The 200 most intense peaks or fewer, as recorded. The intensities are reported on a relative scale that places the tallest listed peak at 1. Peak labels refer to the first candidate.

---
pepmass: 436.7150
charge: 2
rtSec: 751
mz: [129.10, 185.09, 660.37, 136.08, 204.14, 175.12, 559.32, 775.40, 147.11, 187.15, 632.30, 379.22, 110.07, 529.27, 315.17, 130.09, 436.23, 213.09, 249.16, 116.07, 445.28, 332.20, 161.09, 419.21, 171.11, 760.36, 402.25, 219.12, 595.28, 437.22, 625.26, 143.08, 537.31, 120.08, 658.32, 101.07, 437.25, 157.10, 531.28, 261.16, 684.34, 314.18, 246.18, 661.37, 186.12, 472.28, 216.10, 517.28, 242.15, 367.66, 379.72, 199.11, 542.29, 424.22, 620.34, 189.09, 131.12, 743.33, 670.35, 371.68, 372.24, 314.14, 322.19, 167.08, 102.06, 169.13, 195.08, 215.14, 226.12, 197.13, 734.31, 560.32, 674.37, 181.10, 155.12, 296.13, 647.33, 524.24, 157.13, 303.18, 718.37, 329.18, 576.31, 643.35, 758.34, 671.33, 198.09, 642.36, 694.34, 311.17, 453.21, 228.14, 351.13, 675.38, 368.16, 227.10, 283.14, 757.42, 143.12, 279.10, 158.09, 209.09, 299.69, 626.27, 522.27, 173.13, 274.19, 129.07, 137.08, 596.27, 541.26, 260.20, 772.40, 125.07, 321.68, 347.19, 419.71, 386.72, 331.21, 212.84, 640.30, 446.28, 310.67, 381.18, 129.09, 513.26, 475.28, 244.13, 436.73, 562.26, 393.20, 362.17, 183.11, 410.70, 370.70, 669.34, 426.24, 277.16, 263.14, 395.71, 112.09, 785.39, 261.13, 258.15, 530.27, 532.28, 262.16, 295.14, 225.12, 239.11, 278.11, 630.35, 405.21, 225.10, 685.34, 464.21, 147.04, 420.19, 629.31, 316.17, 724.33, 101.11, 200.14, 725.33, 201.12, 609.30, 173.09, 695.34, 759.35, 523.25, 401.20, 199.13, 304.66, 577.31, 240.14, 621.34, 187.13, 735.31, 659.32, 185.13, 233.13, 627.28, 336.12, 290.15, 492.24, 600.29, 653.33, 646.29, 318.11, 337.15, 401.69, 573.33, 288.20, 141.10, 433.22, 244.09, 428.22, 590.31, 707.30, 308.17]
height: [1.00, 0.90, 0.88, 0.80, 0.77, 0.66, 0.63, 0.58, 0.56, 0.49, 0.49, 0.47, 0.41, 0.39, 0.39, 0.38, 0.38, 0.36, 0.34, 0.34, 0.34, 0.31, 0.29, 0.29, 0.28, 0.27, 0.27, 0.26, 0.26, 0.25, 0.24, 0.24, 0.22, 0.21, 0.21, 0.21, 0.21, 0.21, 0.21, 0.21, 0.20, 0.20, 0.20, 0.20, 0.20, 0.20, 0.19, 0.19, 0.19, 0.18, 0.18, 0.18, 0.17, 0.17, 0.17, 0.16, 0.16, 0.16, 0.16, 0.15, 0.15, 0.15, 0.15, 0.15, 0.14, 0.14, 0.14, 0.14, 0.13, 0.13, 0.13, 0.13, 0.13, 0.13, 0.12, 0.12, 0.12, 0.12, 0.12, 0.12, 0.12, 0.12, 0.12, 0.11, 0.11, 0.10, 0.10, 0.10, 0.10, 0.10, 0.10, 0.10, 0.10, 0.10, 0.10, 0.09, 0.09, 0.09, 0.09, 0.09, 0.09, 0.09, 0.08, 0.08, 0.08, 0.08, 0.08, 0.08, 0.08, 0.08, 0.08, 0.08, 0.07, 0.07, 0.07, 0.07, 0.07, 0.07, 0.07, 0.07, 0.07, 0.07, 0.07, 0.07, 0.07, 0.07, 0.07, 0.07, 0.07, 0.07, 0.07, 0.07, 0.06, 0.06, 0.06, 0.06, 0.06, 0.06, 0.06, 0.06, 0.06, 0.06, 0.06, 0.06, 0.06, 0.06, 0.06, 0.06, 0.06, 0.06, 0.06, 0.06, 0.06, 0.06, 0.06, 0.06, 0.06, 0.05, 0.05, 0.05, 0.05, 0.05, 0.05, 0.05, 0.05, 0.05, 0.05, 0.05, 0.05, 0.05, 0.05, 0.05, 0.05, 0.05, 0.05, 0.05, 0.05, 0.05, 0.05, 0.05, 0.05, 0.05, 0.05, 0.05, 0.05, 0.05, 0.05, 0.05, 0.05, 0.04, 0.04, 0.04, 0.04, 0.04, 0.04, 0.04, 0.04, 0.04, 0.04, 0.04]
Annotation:
y(1)-H2O: 129.10
imm Y: 136.08
y(1): 147.11
y(1)-NH3: 130.09
a(2): 161.09
y(4): 537.31
y(2): 261.16
y(5): 684.34
y(3): 424.22
y(5)-CH4SO: 620.34
b(2): 189.09
imm Y+i: 137.08
y(2)-NH3: 244.13
y(6)^2: 393.20
y(6): 785.39
y(5)+i: 685.34
imm K: 101.11
y(5)-CH4SO+i: 621.34
b(3): 336.12
b(3)-H2O: 318.11
Proposed sequence: STM[+15.9949]LYNK (good)
Modifications: oxidation on M3
Elemental formula: C37H61N9O13S
Theoretical neutral mass: 871.4110 Da
Precursor error: +5.1 ppm
Matched intensity: 15%
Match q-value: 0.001
Protein match: PC4 and SFRS1-interacting protein (PSIP1, O75475)
Position in protein: 416-422
Stretches of unproven order: none

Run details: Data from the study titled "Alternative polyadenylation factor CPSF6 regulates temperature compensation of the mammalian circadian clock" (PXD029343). Sample: Homo sapiens. Sample conditions: strain: U-2 OS; material: cells. Peptides were generated by digestion with trypsin. For these measurements the instrument was Q Exactive HF and fragmentation was done by HCD.